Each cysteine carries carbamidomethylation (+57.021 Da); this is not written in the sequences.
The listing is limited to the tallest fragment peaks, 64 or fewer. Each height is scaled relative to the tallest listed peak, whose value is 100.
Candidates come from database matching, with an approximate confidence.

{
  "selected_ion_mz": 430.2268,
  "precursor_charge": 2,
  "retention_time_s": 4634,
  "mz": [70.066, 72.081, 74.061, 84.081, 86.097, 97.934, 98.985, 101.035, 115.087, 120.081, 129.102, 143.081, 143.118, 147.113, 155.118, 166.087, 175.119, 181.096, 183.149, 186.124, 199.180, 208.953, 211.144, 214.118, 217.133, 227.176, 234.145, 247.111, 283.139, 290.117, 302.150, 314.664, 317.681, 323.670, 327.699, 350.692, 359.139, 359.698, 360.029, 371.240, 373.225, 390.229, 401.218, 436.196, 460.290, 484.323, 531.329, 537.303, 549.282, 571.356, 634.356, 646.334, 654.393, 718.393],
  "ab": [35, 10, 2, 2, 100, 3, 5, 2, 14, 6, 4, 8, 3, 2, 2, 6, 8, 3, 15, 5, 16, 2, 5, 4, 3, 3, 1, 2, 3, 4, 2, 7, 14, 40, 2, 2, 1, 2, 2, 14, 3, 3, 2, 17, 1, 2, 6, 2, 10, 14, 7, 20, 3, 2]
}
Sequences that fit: {"[+43.0058]-GLPLTCR": "85%"}
Bond coverage: 5 of 6; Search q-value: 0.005; Protein match: Thioredoxin domain-containing protein (NEMVEDRAFT_v1g234225, A7RMT9); Position in protein: 125-131; Measured neutral mass: 858.439 Da; Residues the ladder does not order: T5-C6
Fragment annotation:
175.119	y1
436.196	y3
549.282	y4
646.334	y5
323.670	y5++
101.035	b1
214.118	b2
314.664	y5-H2O++
186.124	a2
183.149	int LP-CO
211.144	int LP
70.066	imm P
74.061	imm T
86.097	imm L/I

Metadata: The specimen is from Nematostella vectensis. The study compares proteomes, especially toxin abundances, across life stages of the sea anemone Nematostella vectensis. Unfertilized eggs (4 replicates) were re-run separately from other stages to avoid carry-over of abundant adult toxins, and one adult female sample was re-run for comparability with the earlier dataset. The peptides come from proteins digested with trypsin. Fragmentation: HCD; instrument: Q Exactive.